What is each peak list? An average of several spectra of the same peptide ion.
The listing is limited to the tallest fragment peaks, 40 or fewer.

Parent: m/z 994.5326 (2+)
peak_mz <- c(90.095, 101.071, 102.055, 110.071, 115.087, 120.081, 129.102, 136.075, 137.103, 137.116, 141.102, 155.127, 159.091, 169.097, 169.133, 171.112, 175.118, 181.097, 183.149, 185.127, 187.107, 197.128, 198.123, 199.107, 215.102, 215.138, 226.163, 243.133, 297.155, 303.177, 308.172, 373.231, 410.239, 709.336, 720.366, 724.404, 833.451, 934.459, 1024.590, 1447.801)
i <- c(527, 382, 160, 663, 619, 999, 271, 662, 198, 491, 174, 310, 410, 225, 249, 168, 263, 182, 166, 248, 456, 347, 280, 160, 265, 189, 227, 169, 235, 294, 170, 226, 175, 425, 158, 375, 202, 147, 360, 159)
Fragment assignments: 155.127 -> y1 | 226.163 -> y2 | 373.231 -> y3 | 1024.590 -> y9 | 1447.801 -> y13 | 724.404 -> y13++ | 215.102 -> b2 | 137.116 -> y1-H2O | 187.107 -> a2 | 297.155 -> internal-PQA | 410.239 -> internal-PQAL | 101.071 -> Q immonium | 102.055 -> E immonium | 120.081 -> F immonium
Peptide call: DVTPQPPQTPQALLEFAK(+8), 0.90
PTMs: a heavy SILAC label on K18 | Elemental formula: C84[13C]6H142N20[15N]2O28 | Intensity explained: 39% | Protein match: Protein YnjB (ynjB, P76223)

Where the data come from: Material from Escherichia coli was analysed. Fragmentation | HCD.